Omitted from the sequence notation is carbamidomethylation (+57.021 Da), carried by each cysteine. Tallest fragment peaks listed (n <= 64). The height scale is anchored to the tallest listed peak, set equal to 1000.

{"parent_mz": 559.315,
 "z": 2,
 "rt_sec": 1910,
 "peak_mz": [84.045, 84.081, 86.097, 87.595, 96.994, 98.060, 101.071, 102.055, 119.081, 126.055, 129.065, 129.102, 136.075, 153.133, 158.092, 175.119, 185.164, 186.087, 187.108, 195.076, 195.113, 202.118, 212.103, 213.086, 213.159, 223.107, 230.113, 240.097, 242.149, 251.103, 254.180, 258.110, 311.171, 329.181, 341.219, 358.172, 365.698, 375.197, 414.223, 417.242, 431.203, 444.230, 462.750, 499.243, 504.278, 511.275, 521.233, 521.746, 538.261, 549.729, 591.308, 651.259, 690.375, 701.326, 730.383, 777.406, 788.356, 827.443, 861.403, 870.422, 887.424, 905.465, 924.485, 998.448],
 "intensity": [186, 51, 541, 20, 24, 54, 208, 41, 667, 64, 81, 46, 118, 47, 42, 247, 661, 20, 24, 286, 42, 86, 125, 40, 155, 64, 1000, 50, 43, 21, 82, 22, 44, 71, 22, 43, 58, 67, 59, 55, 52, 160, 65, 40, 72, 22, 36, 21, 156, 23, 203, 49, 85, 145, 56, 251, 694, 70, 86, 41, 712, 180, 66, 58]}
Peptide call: VIQSVSSYTK[Label:13C(6)] (prob. 99%)
Formula: C43[13C]6H82N12O17 | Calculated mass: 1116.6122 Da | Bonds covered: 8 of 9 | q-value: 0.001 | From protein: Auxilin (Dnajc6, Q80TZ3) | Taxon: Mus musculus | Order not fixed by the main ion series: V1-I2
Marked peaks: 153.133 is y1, 254.180 is y2, 417.242 is y3, 504.278 is y4, 591.308 is y5, 690.375 is y6, 777.406 is y7, 905.465 is y8, 213.159 is b2, 341.219 is b3, 444.230 is y8-H2O^2, 185.164 is a2, 311.171 is internal IQS-H2O, 329.181 is internal IQS, 84.045 is imm(Q-NH3), 86.097 is imm(L/I), 101.071 is imm(Q), 136.075 is imm(Y)

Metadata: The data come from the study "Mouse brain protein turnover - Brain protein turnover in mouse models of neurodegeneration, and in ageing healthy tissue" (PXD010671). Sampled organism(s): Mus musculus. The sample: medium: heavy lysine (13C6-lysine) diet. Digest: trypsin. The fragmentation method was HCD, and the measurements were made on Q Exactive.